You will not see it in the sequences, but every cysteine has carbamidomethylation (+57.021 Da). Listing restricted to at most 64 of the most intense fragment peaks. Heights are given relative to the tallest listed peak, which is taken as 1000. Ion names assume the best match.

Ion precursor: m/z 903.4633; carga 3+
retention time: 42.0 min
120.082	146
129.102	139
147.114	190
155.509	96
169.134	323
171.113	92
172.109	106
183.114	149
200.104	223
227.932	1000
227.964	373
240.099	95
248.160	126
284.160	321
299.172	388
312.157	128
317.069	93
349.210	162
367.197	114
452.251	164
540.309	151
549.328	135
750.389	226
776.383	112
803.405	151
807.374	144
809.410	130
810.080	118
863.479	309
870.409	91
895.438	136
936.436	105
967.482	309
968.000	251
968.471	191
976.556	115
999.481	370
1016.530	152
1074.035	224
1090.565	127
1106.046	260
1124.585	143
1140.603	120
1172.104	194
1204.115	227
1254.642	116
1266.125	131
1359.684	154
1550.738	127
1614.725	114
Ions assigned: 284.16 b(3)-H2O | 863.48 y(8) | 1106.05 y(19)²⁺ | 1204.12 y(21)²⁺ | 750.39 y(7) | 1172.10 y(21)-CH4SO²⁺ | 147.11 y(1) | 349.21 y(3) | 183.11 b(2)-H2O | 129.10 y(1)-H2O | 549.33 y(5) | 809.41 b(8)-NH3 | 312.16 int. PVD | 248.16 y(2) | 1254.64 y(22)²⁺ | 976.56 y(9)
Candidates, best first:
1) ISTPVDVNNRDM[Oxidation]M[Oxidation]LNIINSSITTK, 0.90
Mods: oxidation on M12 and oxidation on M13
Explained intensity: 31%
Observed mass: 2707.368 Da
Order not shown by the fragments: I1-S2, P4-V5, D6-N15, N18-S19, S20-I21

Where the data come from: The study's record names Mus musculus and Heterocephalus glaber. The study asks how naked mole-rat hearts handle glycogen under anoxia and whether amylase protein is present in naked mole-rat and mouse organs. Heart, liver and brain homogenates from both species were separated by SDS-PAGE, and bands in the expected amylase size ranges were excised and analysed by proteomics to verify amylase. The sample: extract: in-gel tryptic digest. The proteins underwent trypsin digestion. Mass spectrometer: Orbitrap Exploris 480. Fragmentation method: HCD.